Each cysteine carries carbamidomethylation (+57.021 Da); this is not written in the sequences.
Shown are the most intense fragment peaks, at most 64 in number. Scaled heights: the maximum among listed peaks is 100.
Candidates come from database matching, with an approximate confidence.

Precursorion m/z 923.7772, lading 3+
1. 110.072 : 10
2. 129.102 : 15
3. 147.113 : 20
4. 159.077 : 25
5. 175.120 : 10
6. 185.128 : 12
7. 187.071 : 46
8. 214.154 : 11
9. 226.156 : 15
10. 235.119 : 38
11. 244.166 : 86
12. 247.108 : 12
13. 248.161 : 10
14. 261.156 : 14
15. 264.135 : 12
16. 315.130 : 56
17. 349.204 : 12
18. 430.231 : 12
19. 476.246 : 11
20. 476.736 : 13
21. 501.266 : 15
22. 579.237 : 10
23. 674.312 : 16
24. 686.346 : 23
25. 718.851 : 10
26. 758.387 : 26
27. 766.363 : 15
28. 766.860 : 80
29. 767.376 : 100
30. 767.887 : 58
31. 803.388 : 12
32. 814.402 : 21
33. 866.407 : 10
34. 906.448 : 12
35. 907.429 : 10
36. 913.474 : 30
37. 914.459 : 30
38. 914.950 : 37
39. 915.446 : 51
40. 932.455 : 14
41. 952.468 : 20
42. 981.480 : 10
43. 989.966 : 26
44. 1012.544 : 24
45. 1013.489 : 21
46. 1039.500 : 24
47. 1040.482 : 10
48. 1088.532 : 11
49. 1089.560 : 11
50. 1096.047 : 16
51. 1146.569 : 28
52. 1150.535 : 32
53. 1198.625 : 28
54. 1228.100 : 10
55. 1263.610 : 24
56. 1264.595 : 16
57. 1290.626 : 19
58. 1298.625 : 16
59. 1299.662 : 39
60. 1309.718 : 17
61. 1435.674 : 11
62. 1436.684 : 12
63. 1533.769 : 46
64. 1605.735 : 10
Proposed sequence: GEQYTLVDNTDPHTWVVQGQAGEPK
How sure: secure
Mass error: +2.0 ppm | Bond coverage: 18 of 24 | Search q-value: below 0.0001 | Residues whose order the peaks leave open: G1-E2, N9-D11, P12-H13, G19-Q20, G22-E23
Fragment annotation:
immonium H	110.072
y1-H2O	129.102
y1	147.113
a2	159.077
b2	187.071
y2-H2O	226.156
internal PH	235.119
y2	244.166
b3	315.130
y4	430.231
y5	501.266
b5	579.237
b6-H2O	674.312
y7	686.346
y14-H2O++	758.387
y8	814.402
y9	913.474
y17++	932.455
y18++	989.966
y10	1012.544
y19++	1039.500
y20++	1096.047
y21++	1146.569
y11	1198.625
y22++	1228.100
y12	1299.662
y14	1533.769

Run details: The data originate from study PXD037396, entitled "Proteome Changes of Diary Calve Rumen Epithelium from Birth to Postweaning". Sample: Bos taurus. Sample details: strain: Holstein; material: rumen epithelium. The digesting enzyme was trypsin. The instrument in this experiment was Q Exactive HF; ions were fragmented by HCD.